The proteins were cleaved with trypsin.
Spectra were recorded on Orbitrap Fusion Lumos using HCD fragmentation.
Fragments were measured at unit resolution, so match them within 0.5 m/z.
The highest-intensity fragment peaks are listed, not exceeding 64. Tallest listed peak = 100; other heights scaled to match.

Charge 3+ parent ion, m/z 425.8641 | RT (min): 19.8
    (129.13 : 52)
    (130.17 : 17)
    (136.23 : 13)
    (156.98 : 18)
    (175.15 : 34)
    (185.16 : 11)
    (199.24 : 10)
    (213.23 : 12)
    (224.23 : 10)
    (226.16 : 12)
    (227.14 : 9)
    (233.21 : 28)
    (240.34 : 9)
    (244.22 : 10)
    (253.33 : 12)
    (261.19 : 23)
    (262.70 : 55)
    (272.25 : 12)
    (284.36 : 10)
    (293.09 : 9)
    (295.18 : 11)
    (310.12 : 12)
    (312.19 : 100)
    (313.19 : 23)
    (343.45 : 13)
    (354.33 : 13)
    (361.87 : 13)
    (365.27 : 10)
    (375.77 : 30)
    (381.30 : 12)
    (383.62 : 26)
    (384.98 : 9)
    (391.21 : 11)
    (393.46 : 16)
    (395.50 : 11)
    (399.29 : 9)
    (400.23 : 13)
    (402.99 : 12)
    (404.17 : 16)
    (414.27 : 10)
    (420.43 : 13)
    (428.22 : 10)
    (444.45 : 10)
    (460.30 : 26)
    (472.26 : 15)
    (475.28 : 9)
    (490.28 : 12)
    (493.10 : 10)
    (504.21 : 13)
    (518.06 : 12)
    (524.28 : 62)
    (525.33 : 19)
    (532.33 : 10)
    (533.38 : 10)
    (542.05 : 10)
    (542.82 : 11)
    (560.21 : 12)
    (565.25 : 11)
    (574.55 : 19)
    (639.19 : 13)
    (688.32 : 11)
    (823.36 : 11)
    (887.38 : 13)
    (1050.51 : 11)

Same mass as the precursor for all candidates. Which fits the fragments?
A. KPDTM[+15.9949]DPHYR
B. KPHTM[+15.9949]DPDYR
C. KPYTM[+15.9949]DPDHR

The answer is KPYTM[+15.9949]DPDHR, option C. b and y ions that find a matching peak: 7 for A, 7 for B and 13 for C.

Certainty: almost certain, 99%
What each peak is:
m/z 136.23: immonium Y
m/z 175.15: y1
m/z 226.16: b2
m/z 262.70: y4++ or y6+++
m/z 295.18: y2-NH3
m/z 312.19: y2
m/z 444.45: y7++
m/z 472.26: b4-H2O
m/z 490.28: b4
m/z 524.28: y4
m/z 525.33: y4 isotope
m/z 574.55: y9++
m/z 887.38: y7
m/z 1050.51: y8